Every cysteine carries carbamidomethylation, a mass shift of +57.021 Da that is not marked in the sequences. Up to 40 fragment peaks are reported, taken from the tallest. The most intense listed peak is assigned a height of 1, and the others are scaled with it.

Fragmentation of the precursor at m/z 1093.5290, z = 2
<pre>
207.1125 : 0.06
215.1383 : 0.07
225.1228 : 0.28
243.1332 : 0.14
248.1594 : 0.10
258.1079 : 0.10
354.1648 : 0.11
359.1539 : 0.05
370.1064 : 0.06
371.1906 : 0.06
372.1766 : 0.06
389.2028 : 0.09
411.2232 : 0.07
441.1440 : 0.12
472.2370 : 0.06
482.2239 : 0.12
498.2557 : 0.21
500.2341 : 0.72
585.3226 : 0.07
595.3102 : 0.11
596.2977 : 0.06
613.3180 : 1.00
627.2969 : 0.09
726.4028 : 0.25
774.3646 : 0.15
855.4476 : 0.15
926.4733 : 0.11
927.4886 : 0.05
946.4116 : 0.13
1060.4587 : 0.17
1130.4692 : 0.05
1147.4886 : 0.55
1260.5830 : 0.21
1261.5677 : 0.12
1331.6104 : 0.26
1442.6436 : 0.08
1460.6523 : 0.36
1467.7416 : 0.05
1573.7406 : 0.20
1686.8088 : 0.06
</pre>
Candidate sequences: {"[Acetyl]-VTEQLIEAISNGDFESYTK": 0.85}
Monoisotopic mass: 2185.0427 Da; Precursor mass error: +0.4 ppm; Bond coverage: 15 of 18; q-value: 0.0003; Taxon: Mus musculus; Order taken from the database: V1-T2, G12-D13, T18-K19
Assignments: 215.1383 a2; 225.1228 b2-H2O; 243.1332 b2; 248.1594 y2; 258.1079 int EQ; 354.1648 b3-H2O; 359.1539 int TEQ; 371.1906 int EQL; 372.1766 b3; 411.2232 y3; 472.2370 a4; 482.2239 b4-H2O; 498.2557 y4; 500.2341 b4; 585.3226 a5; 595.3102 b5-H2O; 596.2977 b5-NH3; 613.3180 b5; 627.2969 y5; 726.4028 b6; 774.3646 y6; 855.4476 b7; 926.4733 b8; 946.4116 y8; 1060.4587 y9; 1130.4692 y10-NH3; 1147.4886 y10; 1260.5830 y11; 1331.6104 y12; 1442.6436 y13-H2O; 1460.6523 y13; 1573.7406 y14; 1686.8088 y15

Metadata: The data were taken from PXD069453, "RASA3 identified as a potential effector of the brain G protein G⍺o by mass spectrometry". Sample organism: Mus musculus. Conditions of this sample: material: whole brain lysate immunoprecipitate; treatment: anti-Gαo IP, GDP; dose: 100 µM nucleotide; extract: gel plug in-gel tryptic digest. Protease: trypsin. Instrument used: Q Exactive Plus. Fragmentation used: HCD.